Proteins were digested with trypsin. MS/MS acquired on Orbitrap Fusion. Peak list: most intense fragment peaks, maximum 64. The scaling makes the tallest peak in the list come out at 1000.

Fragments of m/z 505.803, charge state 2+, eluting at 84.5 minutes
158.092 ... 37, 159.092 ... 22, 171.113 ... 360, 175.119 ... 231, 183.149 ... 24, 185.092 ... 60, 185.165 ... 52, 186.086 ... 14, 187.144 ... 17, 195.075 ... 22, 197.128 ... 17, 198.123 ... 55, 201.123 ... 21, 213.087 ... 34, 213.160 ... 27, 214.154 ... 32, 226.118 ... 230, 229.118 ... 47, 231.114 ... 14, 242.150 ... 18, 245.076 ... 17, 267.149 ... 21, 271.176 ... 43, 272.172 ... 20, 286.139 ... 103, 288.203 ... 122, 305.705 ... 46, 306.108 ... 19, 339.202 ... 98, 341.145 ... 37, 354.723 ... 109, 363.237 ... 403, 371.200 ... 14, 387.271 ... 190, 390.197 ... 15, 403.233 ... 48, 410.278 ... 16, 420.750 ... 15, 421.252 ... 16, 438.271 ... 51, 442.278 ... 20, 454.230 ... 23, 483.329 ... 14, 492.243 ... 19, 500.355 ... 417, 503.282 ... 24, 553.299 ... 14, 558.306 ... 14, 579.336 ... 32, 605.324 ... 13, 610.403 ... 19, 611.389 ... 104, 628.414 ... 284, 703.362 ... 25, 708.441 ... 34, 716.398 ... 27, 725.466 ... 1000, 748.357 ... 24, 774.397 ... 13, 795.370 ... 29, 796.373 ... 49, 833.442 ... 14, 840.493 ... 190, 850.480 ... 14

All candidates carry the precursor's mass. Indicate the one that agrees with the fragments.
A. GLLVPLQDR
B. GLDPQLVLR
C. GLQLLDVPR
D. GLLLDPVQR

Choice B, GLDPQLVLR. In terms of matched b and y ions, the counts are 4 for A, 11 for B, 5 for C and 5 for D.

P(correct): 0.99
What each peak is: y1-NH3 (158.092); b2 (171.113); y1 (175.119); int DP-CO (185.092); int LV-CO (185.165); int PQ-CO (198.123); int LD-CO (201.123); int DP (213.087); int LV (213.160); int QL-CO (214.154); int PQ (226.118); int LD (229.118); int QL (242.150); y2-NH3 (271.176); b3 (286.139); y2 (288.203); int PQL (339.202); int DPQ (341.145); y6-NH3^2 (354.723); y6^2 (363.237); y3 (387.271); y7^2 (420.750); y7^2+i (421.252); int PQLV (438.271); int LDPQ (454.230); y4-NH3 (483.329); y4 (500.355); y5-NH3 (611.389); y5 (628.414); y6-NH3 (708.441); y6 (725.466); y7 (840.493)